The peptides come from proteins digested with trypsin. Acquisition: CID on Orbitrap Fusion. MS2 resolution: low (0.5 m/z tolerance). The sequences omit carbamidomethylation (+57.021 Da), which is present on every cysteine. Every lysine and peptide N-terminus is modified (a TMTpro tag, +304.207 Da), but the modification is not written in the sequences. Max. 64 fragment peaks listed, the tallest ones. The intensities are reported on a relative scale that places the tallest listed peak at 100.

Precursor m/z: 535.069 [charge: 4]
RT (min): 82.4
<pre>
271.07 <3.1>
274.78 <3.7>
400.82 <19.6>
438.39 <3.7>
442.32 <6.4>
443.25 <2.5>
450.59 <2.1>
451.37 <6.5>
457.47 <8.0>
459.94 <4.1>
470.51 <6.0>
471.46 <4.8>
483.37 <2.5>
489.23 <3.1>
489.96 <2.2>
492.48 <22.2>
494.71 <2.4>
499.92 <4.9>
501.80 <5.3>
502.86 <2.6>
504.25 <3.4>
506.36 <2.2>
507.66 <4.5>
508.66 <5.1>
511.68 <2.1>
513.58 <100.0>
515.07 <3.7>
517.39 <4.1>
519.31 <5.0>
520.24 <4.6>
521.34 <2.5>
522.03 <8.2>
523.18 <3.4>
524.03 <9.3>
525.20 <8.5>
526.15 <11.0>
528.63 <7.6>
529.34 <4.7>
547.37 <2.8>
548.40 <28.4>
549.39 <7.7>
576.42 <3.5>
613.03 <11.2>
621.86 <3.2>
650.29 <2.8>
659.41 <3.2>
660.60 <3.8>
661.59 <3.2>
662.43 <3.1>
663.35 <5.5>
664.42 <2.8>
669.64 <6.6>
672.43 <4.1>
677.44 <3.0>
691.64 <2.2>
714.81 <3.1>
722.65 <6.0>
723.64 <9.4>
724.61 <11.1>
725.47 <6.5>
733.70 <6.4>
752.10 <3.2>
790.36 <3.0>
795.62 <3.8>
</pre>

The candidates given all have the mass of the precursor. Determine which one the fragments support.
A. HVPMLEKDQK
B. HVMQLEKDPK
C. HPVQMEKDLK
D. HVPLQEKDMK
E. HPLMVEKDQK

B, namely HVMQLEKDPK. b and y ion matches: 6 for A, 16 for B, 5 for C, 4 for D and 6 for E.

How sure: secure
Explained peaks:
m/z 400.82: b(4)++
m/z 442.32: b(1)
m/z 443.25: b(1) 13C
m/z 451.37: y(1)
m/z 492.48: b(7)+++
m/z 513.58: a(2) or b(6)-NH3++
m/z 522.03: b(6)++
m/z 548.40: y(2)
m/z 549.39: y(2) 13C
m/z 613.03: y(5)++
m/z 663.35: y(3)
m/z 664.42: y(3) 13C
m/z 672.43: b(3)
m/z 724.61: y(7)-H2O++